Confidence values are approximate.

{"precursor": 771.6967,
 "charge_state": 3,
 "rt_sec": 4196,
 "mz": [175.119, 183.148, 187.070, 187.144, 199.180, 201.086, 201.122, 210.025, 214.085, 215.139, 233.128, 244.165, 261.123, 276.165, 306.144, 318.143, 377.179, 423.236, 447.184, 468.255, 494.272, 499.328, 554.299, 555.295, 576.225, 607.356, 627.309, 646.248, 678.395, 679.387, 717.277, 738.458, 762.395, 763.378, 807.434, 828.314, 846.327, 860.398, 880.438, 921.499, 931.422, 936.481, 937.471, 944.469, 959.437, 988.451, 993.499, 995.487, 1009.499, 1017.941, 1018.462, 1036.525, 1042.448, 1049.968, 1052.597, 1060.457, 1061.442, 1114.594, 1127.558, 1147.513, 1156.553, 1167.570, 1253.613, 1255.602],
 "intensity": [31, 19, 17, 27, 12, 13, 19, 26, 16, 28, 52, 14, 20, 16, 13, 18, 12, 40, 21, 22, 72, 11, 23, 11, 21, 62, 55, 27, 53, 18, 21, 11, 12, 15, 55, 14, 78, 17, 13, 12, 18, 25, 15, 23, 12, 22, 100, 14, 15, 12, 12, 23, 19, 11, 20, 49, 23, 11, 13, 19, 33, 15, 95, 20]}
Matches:
#1 ITPGTGGM(+15.99)EAEPYGEEALAFTR | 99%
Modified residues: oxidation on M8
Formula: C100H153N25O36S
Cleavages seen: 14 of 21
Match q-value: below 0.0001
Order not shown by the fragments: I1-T2, P3-E9
Annotation:
993.50 → y(9)
1253.61 → y(11)
494.27 → y(4)
607.36 → y(5)
807.43 → y(7)
627.31 → y(11)++
678.40 → y(6)
233.13 → int PY-CO
1060.46 → b(11)
423.24 → y(3)
1156.55 → y(10)
175.12 → y(1)
215.14 → b(2)
187.14 → a(2)
936.48 → y(8)
576.23 → int PYGEE
447.18 → int EPYG
261.12 → int PY
1042.45 → b(11)-H2O
318.14 → int PYG
931.42 → b(10)
187.07 → int GE
860.40 → b(9)
276.17 → y(2)
201.09 → int EA
1049.97 → y(20)++

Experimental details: Species sampled: Nasonia vitripennis. The proteins underwent trypsin digestion. Source instrument: Q Exactive HF.